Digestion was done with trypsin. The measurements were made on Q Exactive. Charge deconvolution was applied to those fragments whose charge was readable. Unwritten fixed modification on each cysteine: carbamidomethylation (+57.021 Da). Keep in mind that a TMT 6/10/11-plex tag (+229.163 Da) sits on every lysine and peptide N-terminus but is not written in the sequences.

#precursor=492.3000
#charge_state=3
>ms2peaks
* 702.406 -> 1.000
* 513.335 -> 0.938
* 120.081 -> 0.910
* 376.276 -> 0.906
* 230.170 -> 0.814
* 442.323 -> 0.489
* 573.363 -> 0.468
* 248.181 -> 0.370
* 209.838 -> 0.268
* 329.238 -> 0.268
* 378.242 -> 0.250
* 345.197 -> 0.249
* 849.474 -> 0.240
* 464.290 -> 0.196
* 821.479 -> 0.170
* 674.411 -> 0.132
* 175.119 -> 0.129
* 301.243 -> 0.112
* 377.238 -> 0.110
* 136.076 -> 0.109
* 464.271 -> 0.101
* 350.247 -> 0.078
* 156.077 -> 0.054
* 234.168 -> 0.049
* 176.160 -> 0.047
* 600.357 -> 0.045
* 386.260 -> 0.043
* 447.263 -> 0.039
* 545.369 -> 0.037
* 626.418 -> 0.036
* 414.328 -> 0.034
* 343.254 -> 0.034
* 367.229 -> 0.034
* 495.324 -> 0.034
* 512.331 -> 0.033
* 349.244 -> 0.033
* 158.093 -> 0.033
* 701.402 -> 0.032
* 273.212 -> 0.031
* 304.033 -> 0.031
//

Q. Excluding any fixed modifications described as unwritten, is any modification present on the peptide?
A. Modifications to report: none.

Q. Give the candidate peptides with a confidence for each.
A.
* VLMEFIHK (firm, 99%)

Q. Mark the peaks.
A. 376.276 [y1], 513.335 [y2], 626.418 [y3], 345.197 [y6+++], 329.238 [b1], 442.323 [b2], 573.363 [b3], 702.406 [b4], 849.474 [b5], 495.324 [y2-H2O], 301.243 [a1], 414.328 [a2], 545.369 [a3], 674.411 [a4], 821.479 [a5], 120.081 [F immonium], 230.170 [tag ion]